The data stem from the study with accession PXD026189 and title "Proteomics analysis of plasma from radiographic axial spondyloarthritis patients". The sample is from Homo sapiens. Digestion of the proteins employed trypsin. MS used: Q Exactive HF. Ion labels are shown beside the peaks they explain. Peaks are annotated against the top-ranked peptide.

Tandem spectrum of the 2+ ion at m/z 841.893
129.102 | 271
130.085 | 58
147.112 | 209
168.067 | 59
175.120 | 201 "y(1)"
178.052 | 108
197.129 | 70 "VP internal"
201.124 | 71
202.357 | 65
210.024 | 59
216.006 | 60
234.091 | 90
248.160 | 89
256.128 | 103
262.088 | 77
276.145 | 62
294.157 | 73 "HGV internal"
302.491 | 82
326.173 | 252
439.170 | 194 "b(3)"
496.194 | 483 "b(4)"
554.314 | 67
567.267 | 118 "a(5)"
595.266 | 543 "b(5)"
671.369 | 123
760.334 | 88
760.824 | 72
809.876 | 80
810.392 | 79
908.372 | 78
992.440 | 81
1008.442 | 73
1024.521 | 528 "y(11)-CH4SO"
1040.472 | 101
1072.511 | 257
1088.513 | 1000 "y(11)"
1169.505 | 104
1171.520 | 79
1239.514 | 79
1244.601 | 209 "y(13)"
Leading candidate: DWHGVPGQVDAAM[+15.9949]AGR
Reliability: 20%
Close rivals: DWHGVP[+15.9949]GQVDAAMAGR (prob. 15%); something unlisted (prob. 65%)
Neutral mass: 1681.771 Da